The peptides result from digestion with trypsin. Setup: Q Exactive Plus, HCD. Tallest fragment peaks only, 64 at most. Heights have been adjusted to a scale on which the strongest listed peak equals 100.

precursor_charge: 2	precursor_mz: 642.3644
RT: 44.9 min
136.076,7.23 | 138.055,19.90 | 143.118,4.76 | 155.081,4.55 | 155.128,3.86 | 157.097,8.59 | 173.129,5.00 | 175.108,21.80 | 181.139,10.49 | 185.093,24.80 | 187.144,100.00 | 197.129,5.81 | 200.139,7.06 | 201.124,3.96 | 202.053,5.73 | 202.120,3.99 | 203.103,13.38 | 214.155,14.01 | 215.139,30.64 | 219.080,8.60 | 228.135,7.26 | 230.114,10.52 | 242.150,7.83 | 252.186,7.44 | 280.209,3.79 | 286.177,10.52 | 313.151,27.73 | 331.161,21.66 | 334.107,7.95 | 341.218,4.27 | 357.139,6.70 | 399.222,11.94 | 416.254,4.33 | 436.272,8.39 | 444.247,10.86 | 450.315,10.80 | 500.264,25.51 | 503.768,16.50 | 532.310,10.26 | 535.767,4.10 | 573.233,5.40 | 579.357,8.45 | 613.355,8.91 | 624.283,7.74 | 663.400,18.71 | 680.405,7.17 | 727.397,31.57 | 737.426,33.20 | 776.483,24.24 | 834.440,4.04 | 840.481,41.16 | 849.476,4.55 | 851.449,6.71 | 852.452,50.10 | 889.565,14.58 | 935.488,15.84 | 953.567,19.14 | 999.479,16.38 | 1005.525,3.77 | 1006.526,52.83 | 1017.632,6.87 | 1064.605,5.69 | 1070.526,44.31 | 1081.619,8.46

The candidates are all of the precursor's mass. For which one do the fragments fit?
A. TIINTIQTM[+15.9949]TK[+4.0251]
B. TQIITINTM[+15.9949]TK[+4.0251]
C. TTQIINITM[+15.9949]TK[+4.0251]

C, namely TTQIINITM[+15.9949]TK[+4.0251]. b and y ions matched to peaks: 4 for A, 5 for B and 11 for C.

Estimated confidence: 0.99
Assigned peaks: y(2) (252.186) | y(3) (399.222) | y(4) (500.264) | y(5) (613.355) | y(6) (727.397) | y(7) (840.481) | y(8) (953.567) | y(9) (1081.619) | b(2) (203.103) | b(3) (331.161) | b(4) (444.247) | y(4)-CH4SO (436.272) | y(6)-CH4SO (663.400) | y(7)-CH4SO (776.483) | y(8)-CH4SO (889.565) | y(9)-CH4SO (1017.632) | y(9)-NH3 (1064.605) | y(9)-H2O++ (532.310) | b(2)-H2O (185.093) | b(3)-H2O (313.151) | a(2) (175.108) | a(4) (416.254) | internal-IIN (341.218)